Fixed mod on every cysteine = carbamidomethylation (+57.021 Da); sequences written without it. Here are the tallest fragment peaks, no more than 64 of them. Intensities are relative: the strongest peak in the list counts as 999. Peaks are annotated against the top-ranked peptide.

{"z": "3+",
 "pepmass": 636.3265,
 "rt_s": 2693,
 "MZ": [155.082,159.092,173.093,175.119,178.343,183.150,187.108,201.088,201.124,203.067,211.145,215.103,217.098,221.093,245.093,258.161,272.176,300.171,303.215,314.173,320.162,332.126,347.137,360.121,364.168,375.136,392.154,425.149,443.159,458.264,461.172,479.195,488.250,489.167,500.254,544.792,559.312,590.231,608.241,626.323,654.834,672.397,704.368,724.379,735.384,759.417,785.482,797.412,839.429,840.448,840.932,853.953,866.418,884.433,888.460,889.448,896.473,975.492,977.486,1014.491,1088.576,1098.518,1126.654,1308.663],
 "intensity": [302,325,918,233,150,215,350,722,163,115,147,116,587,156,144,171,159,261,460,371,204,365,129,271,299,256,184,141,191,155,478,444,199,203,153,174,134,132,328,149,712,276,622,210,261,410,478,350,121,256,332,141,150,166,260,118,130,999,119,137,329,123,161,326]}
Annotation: 175.12 = y1 +R | 303.22 = y2 +K | 759.42 = y7 | 888.46 = y8 +E | 975.49 = y9 +S | 488.25 = y9(2+) | 1088.58 = y10 +I | 544.79 = y10(2+) | 626.32 = y11(2+) +Y | 1308.66 = y12 +G | 654.83 = y12(2+) | 704.37 = y13(2+) +V | 797.41 = y14(2+) +W | 853.95 = y15(2+) +L | 201.09 = b2 +AE | 314.17 = b3 +L | 500.25 = b4 +W | 173.09 = a2 | 201.12 = internal IS | 221.09 = internal GY | 272.18 = internal LW-CO | 300.17 = internal LW | 320.16 = internal VGY | 159.09 = W immonium
Call: AELWVGYISEGGNIDKR, high, 99%
Mods: none
Calculated mass: 1905.9585 Da
Precursor mass error: -0.4 ppm
Explained intensity: 49%
Residues the ladder does not order: A1-E2, G11-D15

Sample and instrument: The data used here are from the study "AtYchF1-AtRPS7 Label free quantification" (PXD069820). The origin of the sample is Arabidopsis thaliana. enzyme=trypsin. The mass spectrometer used was Orbitrap Fusion Lumos, with HCD as the fragmentation method.